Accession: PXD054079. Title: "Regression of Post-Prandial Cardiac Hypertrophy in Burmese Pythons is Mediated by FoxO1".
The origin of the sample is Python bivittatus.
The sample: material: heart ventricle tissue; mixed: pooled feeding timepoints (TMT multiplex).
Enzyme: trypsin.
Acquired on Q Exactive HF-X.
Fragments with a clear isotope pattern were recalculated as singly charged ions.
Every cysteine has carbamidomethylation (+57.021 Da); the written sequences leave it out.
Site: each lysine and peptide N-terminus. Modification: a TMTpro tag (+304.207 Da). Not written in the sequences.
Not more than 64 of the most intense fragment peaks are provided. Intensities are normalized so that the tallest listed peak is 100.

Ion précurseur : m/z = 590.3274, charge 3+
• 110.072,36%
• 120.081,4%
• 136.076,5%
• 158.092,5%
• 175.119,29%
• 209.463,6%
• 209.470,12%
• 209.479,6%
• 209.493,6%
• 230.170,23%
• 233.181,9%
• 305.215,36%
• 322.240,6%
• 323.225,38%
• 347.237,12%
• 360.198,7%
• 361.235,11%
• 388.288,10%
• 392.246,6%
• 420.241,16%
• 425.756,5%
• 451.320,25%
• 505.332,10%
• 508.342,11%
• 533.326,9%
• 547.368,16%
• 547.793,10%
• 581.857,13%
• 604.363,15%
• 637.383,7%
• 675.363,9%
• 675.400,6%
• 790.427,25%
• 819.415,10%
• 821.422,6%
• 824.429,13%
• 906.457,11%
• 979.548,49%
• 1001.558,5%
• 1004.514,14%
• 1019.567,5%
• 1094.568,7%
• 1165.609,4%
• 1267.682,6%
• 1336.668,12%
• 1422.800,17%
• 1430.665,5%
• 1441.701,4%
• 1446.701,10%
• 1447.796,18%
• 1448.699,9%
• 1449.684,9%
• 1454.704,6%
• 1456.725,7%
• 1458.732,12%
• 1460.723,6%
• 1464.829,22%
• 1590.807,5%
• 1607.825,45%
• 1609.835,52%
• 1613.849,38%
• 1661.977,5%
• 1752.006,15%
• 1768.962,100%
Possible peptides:
1) DIAAN[Deamidated]EENRK, probability 0.99
Modified residues: deamidation on N5; Formula: C62[13C]14H127N17[15N]4O26; Precursor error: -0.5 ppm; Intensity explained: 34%; Backbone bonds with an ion: 8 of 9; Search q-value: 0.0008; Species: Python bivittatus; Observed mass: 1767.960 Da
What each peak is: intact tag at 305.215 | y3++ at 361.235 | a1 at 392.246 | b1 at 420.241 | y4++ at 425.756 | y1 at 451.320 | a2 at 505.332 | b2 at 533.326 | y6++ at 547.793 | b3 at 604.363 | b4 at 675.400 | b5 at 790.427 | y5 at 979.548 | y6 at 1094.568 | y7 at 1165.609 | prec at 1768.962